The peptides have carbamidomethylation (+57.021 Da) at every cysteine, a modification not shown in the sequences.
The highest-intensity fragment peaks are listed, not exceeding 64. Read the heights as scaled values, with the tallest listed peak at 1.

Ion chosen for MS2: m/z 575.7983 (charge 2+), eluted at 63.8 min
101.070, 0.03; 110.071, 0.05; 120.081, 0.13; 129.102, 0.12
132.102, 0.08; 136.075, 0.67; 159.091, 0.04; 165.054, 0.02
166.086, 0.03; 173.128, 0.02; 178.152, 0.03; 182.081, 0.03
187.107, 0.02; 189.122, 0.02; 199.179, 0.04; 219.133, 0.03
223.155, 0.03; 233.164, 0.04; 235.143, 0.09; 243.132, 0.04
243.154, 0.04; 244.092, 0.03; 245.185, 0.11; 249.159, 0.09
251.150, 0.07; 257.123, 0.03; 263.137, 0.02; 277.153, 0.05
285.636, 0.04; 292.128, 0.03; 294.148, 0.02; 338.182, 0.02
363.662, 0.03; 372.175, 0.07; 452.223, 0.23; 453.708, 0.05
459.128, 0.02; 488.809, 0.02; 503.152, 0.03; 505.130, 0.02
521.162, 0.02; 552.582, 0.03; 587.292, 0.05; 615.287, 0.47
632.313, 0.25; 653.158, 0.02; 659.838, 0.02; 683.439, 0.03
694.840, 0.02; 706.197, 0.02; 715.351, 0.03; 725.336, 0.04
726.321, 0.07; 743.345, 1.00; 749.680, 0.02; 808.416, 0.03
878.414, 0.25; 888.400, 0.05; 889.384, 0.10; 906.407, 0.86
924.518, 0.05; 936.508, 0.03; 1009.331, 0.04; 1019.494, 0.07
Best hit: HLSNYQYLL
Match confidence: 0.99
PTMs: none
Molecular formula: C54H79N13O15
Precursor mass error: +0.2 ppm
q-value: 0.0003
From protein: Protein FAN (NSMAF, Q92636)
Position in protein: 309-317
Measured neutral mass: 1149.582 Da
Explained peaks: 132.102 -> y1, 245.185 -> y2, 251.150 -> b2, 338.182 -> b3, 452.223 -> b4, 615.287 -> b5, 743.345 -> b6, 372.175 -> b6++, 906.407 -> b7, 453.708 -> b7++, 1019.494 -> b8, 725.336 -> b6-H2O, 726.321 -> b6-NH3, 363.662 -> b6-NH3++, 888.400 -> b7-H2O, 889.384 -> b7-NH3, 223.155 -> a2, 587.292 -> a5, 715.351 -> a6, 878.414 -> a7, 249.159 -> int YL-CO, 277.153 -> int YL, 292.128 -> int YQ, 101.070 -> imm. Q, 110.071 -> imm. H, 136.075 -> imm. Y

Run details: The study looks for mycobacterial peptides presented by HLA molecules on THP-1 macrophages infected with BCG, to find new tuberculosis vaccine antigens. HLA class I (W6/32) peptides were eluted from infected cells under several conditions (live or heat-killed BCG, with or without IFN-gamma plus anti-IL10, harvested at 1 or 7 days). Each sample was split into two HPLC fraction pools. Sample conditions: organism: Homo sapiens infected with Mycobacterium bovis BCG; strain: THP-1; material: macrophage-like cells (PMA-differentiated); treatment: infection with BCG-GFP; extract: HLA class I-bound peptides (W6/32 immunoprecipitation); fraction: pooled odd HPLC fractions. A protease was not used on the sample before the peptides were measured. These spectra were measured on Orbitrap Fusion Lumos.